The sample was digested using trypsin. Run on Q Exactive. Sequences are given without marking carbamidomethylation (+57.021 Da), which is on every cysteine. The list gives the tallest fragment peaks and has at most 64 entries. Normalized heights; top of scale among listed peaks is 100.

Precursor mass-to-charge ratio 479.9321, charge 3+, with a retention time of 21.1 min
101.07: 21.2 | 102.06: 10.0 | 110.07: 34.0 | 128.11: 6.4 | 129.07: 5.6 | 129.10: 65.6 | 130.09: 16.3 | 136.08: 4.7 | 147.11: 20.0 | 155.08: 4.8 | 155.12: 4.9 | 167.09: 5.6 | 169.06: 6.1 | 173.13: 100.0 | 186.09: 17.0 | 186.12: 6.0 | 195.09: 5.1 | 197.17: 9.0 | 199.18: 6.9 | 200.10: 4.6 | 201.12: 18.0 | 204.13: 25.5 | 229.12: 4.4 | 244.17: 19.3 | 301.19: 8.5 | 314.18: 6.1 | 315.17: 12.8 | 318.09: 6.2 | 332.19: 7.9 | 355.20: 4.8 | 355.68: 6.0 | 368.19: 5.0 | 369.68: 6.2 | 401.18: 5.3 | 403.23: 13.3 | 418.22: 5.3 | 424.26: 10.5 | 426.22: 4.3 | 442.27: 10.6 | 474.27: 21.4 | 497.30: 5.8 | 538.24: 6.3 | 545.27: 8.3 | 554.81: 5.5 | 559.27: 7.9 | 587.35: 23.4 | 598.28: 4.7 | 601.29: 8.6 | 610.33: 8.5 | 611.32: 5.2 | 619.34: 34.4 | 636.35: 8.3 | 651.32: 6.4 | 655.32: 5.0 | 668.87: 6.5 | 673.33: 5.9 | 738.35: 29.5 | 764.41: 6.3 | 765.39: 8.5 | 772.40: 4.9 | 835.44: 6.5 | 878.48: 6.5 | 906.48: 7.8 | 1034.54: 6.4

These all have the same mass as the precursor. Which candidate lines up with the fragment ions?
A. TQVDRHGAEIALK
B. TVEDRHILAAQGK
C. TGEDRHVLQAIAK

Candidate B.

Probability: 99%
Fragment matches:
imm. Q: 101.07
imm. E: 102.06
imm. H: 110.07
y1-18: 129.10
y1-17: 130.09
y1: 147.11
a2: 173.13
int QG: 186.09
y2-18: 186.12
int AQ: 200.10
b2: 201.12
y2: 204.13
int VE: 229.12
y3-18: 314.18
y3-17: 315.17
y3: 332.19
b6^2: 369.68
int EDR: 401.18
y4: 403.23
b7^2: 426.22
y5: 474.27
y9^2: 497.30
int EDRH: 538.24
y10^2: 554.81
y6: 587.35
b5: 601.29
y11-18^2: 610.33
y11^2: 619.34
y12^2: 668.87
b6: 738.35
Probable second peptide in the scan: KIDSDLEGHPTPK/3 at m/z 479.58, with y2 244.17, y4 442.27, b5 559.27, y6 636.35, y7 765.39, y8 878.48